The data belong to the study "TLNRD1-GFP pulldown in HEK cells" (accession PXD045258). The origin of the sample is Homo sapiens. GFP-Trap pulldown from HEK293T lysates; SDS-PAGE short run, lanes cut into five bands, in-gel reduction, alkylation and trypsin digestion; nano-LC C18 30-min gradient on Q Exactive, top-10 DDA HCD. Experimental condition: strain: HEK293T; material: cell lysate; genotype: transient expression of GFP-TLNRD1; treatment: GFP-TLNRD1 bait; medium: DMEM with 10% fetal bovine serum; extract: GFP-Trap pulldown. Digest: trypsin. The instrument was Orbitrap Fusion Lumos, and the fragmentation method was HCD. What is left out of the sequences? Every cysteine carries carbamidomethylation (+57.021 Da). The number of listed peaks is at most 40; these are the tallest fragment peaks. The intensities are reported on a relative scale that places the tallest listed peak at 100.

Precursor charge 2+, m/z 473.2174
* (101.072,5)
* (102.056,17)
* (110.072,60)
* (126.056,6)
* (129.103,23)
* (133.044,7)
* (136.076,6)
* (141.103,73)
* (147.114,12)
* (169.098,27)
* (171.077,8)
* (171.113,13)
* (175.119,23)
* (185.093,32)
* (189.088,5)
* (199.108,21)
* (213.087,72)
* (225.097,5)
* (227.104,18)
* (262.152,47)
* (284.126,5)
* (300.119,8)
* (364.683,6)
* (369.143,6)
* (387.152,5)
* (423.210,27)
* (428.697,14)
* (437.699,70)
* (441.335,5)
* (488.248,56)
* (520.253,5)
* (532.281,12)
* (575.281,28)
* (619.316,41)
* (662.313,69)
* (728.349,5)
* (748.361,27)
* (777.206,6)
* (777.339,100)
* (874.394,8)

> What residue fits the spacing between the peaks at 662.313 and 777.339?
Gap: 115.026 | Match: aspartate (D) | Residue mass: 115.027

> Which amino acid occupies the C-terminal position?
It is arginine (R).

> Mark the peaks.
102.056 (imm E), 141.103 (a2), 169.098 (b2), 175.119 (y1), 185.093 (internal SP), 199.108 (internal PE-28), 213.087 (internal PD), 227.104 (internal PE), 262.152 (y2), 284.126 (b3), 300.119 (internal PDS), 387.152 (internal PDSS), 428.697 (y8-18^2), 437.699 (y8^2), 488.248 (y4), 575.281 (y5), 662.313 (y6), 777.339 (y7), 874.394 (y8)

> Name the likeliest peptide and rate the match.
APDSSPESR
Match confidence: 0.99

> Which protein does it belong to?
Nesprin-2 (SYNE2, Q8WXH0), residues 3072 to 3080.